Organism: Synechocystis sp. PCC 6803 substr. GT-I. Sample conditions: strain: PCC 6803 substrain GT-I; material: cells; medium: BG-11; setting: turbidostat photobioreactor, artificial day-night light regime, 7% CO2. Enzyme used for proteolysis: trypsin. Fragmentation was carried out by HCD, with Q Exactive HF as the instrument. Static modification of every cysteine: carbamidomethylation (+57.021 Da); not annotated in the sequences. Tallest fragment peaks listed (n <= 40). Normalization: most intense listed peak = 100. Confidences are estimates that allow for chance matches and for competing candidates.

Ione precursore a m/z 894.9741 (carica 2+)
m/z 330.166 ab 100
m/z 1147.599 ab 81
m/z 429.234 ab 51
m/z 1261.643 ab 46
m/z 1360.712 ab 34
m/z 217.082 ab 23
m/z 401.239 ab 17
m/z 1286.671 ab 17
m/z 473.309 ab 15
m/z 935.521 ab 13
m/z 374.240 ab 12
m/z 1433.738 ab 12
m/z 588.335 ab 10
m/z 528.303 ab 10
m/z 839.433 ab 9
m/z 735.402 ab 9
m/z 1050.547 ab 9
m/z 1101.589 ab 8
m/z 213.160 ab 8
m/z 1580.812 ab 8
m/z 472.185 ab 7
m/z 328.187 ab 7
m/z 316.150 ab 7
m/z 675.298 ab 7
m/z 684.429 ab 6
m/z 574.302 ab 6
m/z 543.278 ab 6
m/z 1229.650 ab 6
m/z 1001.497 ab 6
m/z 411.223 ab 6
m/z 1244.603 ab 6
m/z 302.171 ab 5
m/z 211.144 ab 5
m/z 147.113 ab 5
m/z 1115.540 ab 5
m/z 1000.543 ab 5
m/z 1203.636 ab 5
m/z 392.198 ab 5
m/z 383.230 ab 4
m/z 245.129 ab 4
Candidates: {"TDLVVNPDSLFDVQVK": "99%"}
PTMs: none | Elemental formula: C80H129N19O27 | Calculated mass: 1787.9305 Da | Explained intensity: 80%
Annotation:
mz,ion
147.113,y1
213.160,internal-LV
217.082,b2
302.171,a3
316.150,internal-DSL
328.187,internal-DLV
330.166,b3
374.240,y3
401.239,a4
411.223,b4-H2O
429.234,b4
473.309,y4
528.303,b5
574.302,y10^2+
588.335,y5
675.298,internal-PDSLFD
735.402,y6
935.521,y8
1050.547,y9
1147.599,y10
1261.643,y11
1360.712,y12